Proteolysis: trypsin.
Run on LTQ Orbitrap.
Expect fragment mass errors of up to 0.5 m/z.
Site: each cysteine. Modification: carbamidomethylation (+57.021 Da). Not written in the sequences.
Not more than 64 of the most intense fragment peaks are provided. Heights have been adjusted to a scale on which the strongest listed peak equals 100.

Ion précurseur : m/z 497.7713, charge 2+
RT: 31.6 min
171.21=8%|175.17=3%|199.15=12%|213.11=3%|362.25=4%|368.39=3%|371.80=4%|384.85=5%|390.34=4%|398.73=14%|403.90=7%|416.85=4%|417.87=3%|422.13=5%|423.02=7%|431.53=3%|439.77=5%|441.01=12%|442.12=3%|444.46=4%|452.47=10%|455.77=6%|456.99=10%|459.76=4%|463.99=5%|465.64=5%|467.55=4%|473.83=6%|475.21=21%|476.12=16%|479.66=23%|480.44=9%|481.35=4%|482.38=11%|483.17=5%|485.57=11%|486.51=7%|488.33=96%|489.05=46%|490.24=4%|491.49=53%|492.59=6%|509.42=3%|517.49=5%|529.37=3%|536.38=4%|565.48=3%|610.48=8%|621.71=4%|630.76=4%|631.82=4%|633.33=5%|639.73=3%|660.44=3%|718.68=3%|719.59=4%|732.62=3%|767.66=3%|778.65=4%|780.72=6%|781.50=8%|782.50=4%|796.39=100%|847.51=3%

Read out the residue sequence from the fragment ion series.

Precursor m/z = 497.7713, charge = 2+, neutral mass = 993.528 Da.

y series, C-terminal residue first, counted from water plus a proton (19.018):
y? 362.25: +343.23 = a gap that this step does not resolve
y? 509.42: +147.17 = F
y? 610.48: +101.06 = T
y? 796.39: +185.91 = W
Last y ion to whole peptide (MH+): 198.15 = a gap consistent with P + T, or V + V

The b series goes from the N-terminus, and its starting value is a proton (1.007):
b2 199.15: +198.14 = a gap consistent with P + T, or V + V
b? 633.33: +434.18 = a gap that this step does not resolve
Whole peptide (MH+, less water) minus the last b ion: 343.19 = a gap that this step does not resolve

From these steps alone: {198.14}WTF{343.23}.

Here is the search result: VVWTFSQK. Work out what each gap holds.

198.14 Da is VV, whose residues add up to 198.137.
343.23 Da is SQK, whose residues add up to 343.186.
Calculated mass 993.528 Da; observed 993.528 Da.

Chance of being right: 90%
Peak labels:
171.21: a2+
199.15: b2+
362.25: y3+
398.73: y6++
488.33: p-H2O++
509.42: y4+
610.48: y5+
633.33: b5+
796.39: y6+